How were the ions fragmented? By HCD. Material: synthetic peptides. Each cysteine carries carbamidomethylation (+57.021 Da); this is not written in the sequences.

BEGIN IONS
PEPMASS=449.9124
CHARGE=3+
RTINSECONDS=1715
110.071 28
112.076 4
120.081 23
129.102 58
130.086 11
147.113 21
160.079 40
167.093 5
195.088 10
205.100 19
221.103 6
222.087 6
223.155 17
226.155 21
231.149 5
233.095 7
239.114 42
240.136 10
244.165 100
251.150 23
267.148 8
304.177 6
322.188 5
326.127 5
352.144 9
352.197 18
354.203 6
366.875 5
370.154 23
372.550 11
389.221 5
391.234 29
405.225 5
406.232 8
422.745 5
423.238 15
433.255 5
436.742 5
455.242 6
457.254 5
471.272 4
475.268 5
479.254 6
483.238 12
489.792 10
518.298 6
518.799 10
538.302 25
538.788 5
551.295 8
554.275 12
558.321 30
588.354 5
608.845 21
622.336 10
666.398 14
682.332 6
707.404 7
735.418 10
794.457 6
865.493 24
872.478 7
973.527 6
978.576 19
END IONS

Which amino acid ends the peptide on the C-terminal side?
Lysine, written K.

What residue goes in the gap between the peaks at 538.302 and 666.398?
Taking the difference yields 128.096, in agreement with lysine (K), residue mass 128.095.

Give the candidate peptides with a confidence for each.
MTHLAQKFFPK 0.99

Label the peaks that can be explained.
[(110.071, "immonium H"), (120.081, "immonium F"), (129.102, "y(1)-H2O"), (130.086, "y(1)-NH3"), (147.113, "y(1)"), (205.100, "a(2)"), (221.103, "int(TH-H2O)"), (223.155, "int(HL-CO)"), (226.155, "y(2)-H2O"), (233.095, "b(2)"), (239.114, "int(TH)"), (244.165, "y(2)"), (251.150, "int(HL)"), (322.188, "int(HLA)"), (352.144, "b(3)-H2O"), (352.197, "int(THL)"), (370.154, "b(3)"), (372.550, "y(9) 3+"), (389.221, "y(6)-NH3 2+"), (391.234, "y(3)"), (406.232, "y(10) 3+"), (423.238, "int(KFF)"), (455.242, "a(4)"), (475.268, "int(AQKF)"), (479.254, "b(8) 2+"), (483.238, "b(4)"), (489.792, "y(8) 2+"), (538.302, "y(4)"), (551.295, "int(QKFF)"), (554.275, "b(5)"), (558.321, "y(9) 2+"), (608.845, "y(10) 2+"), (666.398, "y(5)"), (682.332, "b(6)"), (794.457, "y(6)"), (865.493, "y(7)"), (978.576, "y(8)")]